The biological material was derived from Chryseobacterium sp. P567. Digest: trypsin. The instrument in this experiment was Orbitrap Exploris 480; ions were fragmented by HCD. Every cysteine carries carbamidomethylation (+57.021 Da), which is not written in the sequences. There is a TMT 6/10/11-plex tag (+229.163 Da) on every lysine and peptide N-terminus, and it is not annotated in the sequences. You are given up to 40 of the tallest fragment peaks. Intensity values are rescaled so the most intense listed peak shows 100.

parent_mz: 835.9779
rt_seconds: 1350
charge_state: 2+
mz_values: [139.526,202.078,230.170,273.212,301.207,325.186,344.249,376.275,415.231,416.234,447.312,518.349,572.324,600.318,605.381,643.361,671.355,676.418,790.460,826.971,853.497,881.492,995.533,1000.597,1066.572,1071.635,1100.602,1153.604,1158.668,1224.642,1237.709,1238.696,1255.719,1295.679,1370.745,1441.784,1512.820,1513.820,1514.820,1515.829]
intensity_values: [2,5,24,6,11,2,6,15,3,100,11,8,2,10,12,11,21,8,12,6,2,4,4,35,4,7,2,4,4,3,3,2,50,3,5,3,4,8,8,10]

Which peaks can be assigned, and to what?
376.275 y1 +K, 447.312 y2 +A, 518.349 y3 +A, 605.381 y4 +S, 676.418 y5 +A, 790.460 y6 +N, 1000.597 y8 +PI, 1071.635 y9 +A, 1158.668 y10 +S, 1255.719 y11 +P, 1370.745 y12 +D, 301.207 b1 +A, 416.234 b2 +D, 600.318 b4 +PS, 671.355 b5 +A, 881.492 b7 +PI, 995.533 b8 +N, 1066.572 b9 +A, 1153.604 b10 +S, 1224.642 b11 +A, 1295.679 b12 +A, 1237.709 y11-H2O, 1238.696 y11-NH3, 273.212 a1, 572.324 a4, 643.361 a5, 853.497 a7, 826.971 p-H2O++, 325.186 int. PIN, 230.170 intact tag

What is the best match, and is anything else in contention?
ADPSAPINASAAK, 0.99